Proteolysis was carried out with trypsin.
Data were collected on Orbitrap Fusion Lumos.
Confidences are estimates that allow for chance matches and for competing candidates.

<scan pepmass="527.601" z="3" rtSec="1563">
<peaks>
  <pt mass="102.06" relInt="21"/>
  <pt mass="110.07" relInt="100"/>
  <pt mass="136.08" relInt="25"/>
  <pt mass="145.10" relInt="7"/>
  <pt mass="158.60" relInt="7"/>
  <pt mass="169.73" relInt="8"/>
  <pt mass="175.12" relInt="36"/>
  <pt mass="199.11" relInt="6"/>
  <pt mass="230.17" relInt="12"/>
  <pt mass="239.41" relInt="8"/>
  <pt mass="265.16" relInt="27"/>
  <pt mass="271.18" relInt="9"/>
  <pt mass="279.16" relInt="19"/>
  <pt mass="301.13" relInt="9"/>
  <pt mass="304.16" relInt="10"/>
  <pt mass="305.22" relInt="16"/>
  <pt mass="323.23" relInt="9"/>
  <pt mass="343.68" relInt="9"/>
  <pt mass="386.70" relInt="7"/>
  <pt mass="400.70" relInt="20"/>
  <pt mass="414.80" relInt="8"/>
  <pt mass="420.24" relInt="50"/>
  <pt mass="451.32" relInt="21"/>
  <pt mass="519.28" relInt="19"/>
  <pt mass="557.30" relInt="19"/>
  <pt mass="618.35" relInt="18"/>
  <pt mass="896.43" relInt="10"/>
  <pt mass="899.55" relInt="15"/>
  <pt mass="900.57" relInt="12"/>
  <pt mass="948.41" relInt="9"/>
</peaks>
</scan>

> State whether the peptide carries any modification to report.
Yes. Modification entry: a TMTpro tag on the N-terminus and carbamidomethylation on C8.

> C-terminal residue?
Residue: arginine (R).

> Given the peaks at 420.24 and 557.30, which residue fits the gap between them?
With a residue mass of 137.06, histidine (H) matches the gap of 137.06.

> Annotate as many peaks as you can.
- 175.12: y1
- 519.28: y4
- 618.35: y5
- 420.24: b1
- 557.30: b2
- 279.16: b2 2+
- 343.68: b3 2+
- 400.70: b4 2+
- 271.18: y2-NH3
- 102.06: immonium E
- 110.07: immonium H
- 136.08: immonium Y
- 305.22: cleaved tag

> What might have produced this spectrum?
[+304.2071]-DHENYVAC[+57.0215]LR
How sure: 0.99
Runners-up: none in contention

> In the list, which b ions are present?
b1, b2, b3 and b4.

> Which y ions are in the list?
y1, y4 and y5.